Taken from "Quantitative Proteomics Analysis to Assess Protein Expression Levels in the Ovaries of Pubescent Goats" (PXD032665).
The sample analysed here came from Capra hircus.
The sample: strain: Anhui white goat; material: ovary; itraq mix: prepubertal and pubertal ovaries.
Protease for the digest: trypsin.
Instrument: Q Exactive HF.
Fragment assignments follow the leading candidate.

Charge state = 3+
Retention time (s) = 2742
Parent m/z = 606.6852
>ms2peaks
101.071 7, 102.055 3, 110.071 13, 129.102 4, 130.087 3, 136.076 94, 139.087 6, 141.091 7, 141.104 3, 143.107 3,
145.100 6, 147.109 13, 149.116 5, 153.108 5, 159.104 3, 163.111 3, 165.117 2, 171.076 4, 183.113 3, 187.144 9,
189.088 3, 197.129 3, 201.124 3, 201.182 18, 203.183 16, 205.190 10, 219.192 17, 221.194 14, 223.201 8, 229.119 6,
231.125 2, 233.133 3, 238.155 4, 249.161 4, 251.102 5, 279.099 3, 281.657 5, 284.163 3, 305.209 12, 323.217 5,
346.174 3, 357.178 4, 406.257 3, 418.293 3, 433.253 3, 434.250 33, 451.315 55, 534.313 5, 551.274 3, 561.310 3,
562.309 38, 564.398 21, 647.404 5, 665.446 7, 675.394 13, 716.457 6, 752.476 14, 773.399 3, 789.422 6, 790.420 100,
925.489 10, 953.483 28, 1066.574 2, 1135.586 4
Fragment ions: y1 451.315; y2 564.398; y3 665.446; y4 752.476; b1 434.250; b2 562.309; b3 675.394; b4 790.420; b5 953.483; b6 1066.574; b4-NH3 773.399; b7-H2O 1135.586; a1 406.257; a2 534.313; a3 647.404; a5 925.489; int. LS-H2O 183.113; int. LS 201.124; Imm-Q 101.071; Imm-E 102.055; Imm-Y 136.076; intact tag 305.209
Suggested sequence: (+304.21)-EQLDYLSTLK(+304.21) [99%]
Modifications: an iTRAQ 8-plex tag on the N-terminus and an iTRAQ 8-plex tag on K10
Elemental formula: C68[13C]14H136N18[15N]2O25
Theoretical neutral mass: 1817.0396 Da
Precursor error: -3.2 ppm
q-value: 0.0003